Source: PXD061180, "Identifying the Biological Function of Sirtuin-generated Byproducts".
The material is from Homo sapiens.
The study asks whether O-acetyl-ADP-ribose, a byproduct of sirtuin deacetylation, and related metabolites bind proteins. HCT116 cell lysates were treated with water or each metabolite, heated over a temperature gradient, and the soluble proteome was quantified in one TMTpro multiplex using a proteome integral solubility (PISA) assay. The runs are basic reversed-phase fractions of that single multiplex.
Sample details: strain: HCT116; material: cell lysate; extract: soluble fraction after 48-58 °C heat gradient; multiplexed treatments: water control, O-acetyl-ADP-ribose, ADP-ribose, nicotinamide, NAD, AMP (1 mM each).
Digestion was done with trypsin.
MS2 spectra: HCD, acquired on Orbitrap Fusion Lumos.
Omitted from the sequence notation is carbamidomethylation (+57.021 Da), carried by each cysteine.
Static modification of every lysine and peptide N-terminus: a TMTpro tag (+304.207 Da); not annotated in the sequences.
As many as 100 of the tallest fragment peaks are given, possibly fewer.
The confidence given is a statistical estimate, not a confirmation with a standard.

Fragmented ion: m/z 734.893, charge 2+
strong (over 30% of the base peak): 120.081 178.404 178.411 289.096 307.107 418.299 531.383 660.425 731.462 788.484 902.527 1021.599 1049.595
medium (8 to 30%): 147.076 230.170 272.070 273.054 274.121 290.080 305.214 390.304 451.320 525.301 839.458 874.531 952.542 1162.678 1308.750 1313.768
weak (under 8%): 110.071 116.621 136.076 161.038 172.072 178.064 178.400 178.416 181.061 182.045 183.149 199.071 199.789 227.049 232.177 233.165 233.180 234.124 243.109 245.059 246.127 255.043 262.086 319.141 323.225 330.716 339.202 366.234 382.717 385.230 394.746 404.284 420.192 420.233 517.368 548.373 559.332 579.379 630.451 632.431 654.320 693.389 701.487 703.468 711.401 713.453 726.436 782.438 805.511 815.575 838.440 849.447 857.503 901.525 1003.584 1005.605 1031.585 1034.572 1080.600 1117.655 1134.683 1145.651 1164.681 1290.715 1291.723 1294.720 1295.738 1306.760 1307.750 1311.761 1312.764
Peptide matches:
1) LLEAGNFICQ (0.99)
Intensity explained: 63% | Protein: Hydroxymethylglutaryl-CoA lyase, mitochondrial (HMGCL, P35914) | Location: 299-308 | Organism: Homo sapiens | Order not shown by the fragments: none
Labelled peaks: 120.081 F immonium, 147.076 y1, 172.072 int(GN), 243.109 int(AGN), 246.127 int(IC-CO), 274.121 int(IC), 289.096 y2-H2O, 290.080 y2-NH3, 305.214 intact tag, 307.107 y2, 319.141 int(GNF), 390.304 a1, 418.299 b1, 420.192 y3, 531.383 b2, 632.431 a3, 660.425 b3, 703.468 a4, 713.453 b4-H2O, 731.462 b4, 788.484 b5, 874.531 a6, 902.527 b6, 1021.599 a7, 1031.585 b7-H2O, 1049.595 b7, 1134.683 a8, 1145.651 b8-NH3, 1162.678 b8